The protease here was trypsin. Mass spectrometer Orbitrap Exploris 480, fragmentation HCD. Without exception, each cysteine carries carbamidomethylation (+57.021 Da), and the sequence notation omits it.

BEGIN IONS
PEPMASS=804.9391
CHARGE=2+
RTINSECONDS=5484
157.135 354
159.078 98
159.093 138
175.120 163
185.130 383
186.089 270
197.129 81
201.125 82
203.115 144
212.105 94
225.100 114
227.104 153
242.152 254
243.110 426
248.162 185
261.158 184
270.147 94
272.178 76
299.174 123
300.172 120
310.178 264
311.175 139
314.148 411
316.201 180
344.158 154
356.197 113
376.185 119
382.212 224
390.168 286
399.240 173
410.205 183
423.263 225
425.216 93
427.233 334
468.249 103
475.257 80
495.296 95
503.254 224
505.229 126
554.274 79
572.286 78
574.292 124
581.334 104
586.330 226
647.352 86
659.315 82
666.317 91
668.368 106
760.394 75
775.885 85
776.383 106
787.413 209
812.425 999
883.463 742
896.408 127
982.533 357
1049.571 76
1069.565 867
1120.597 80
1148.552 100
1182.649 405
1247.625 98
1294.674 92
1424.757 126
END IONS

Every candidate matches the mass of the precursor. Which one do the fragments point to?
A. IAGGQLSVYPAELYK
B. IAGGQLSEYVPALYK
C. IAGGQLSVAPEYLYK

C: IAGGQLSVAPEYLYK. Matched b and y fragment ions: 11 for A, 10 for B and 13 for C.

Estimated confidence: secure
Fragment assignments:
157.135	a(2)
185.130	b(2)
186.089	int. GQ
201.125	int. LS
227.104	int. PE
242.152	b(3)
243.110	int. GGQ
299.174	b(4)
310.178	y(2)
314.148	int. AGGQ
356.197	int. GGQL
390.168	int. PEY
399.240	a(5)
410.205	b(5)-NH3
423.263	y(3)
427.233	b(5)
503.254	int. PEYL
586.330	y(4)
666.317	int. PEYLY
812.425	y(6)
883.463	y(7)
982.533	y(8)
1069.565	y(9)
1182.649	y(10)
1424.757	y(13)